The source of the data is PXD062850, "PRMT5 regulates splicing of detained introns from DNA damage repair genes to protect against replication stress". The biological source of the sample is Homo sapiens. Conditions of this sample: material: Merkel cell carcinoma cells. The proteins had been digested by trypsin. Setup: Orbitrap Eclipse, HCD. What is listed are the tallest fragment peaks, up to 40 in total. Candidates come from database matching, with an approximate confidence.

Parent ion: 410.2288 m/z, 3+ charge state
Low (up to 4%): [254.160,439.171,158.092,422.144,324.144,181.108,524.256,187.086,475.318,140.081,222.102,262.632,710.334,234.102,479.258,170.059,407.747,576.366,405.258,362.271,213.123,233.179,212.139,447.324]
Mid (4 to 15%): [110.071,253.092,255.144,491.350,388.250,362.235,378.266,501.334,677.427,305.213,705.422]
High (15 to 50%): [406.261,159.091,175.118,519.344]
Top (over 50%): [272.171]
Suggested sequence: (+304.21)-TLWHDPR
How sure: 99%
Close rivals: nothing close
Elemental formula: C50[13C]7H86N14[15N]2O14
Mass error: -3.2 ppm
Backbone bonds with an ion: 5 of 6
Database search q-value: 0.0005
Residues whose order the peaks leave open: H4-D5
Peak assignments: 110.071 imm(H), 158.092 y1-NH3, 159.091 imm(W), 175.118 y1, 253.092 internal HD, 254.160 y2-H2O, 255.144 y2-NH3, 262.632 y4++, 272.171 y2, 305.213 intact tag, 324.144 internal WH, 378.266 a1, 406.261 b1, 439.171 internal WHD, 479.258 b5++, 491.350 a2, 501.334 b2-H2O, 519.344 b2, 524.256 y4, 677.427 a3, 705.422 b3, 710.334 y5